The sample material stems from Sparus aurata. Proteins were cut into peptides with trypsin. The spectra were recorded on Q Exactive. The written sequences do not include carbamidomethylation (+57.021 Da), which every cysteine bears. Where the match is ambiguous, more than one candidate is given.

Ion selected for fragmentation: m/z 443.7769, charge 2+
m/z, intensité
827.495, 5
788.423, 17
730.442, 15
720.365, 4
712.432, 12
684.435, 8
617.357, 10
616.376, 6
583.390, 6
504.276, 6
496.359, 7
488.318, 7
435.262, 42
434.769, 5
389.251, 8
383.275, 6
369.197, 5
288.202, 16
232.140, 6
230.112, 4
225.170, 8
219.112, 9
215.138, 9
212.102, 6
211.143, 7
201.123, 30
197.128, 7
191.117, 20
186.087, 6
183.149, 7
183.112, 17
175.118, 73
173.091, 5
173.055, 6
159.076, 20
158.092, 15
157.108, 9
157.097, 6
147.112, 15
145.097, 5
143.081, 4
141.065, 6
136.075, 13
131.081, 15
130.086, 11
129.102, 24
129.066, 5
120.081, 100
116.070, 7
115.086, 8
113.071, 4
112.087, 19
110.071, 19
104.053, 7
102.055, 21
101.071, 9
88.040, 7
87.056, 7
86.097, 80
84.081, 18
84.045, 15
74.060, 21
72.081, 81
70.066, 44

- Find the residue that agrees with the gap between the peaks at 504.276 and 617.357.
  Here the gap is 113.081, a match for leucine or isoleucine (L/I) with its residue mass of 113.084.

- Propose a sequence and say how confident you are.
  RLILSER (98%)

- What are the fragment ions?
  175.12 y1, 504.28 y4, 617.36 y5, 730.44 y6, 383.28 b3, 496.36 b4, 583.39 b5, 712.43 b6, 157.11 y1-H2O, 158.09 y1-NH3, 684.44 a6, 434.77 precursor-H2O++, 435.26 precursor-NH3++, 84.05 immonium E-H2O, 86.10 immonium L/I, 102.06 immonium E, 112.09 immonium R-NH3
Likely co-fragmented peptide: VGDQVTLR (2+, m/z 444.25): 157.10 b2, 288.20 y2, 389.25 y3, 488.32 y4, 616.38 y5, 788.42 y7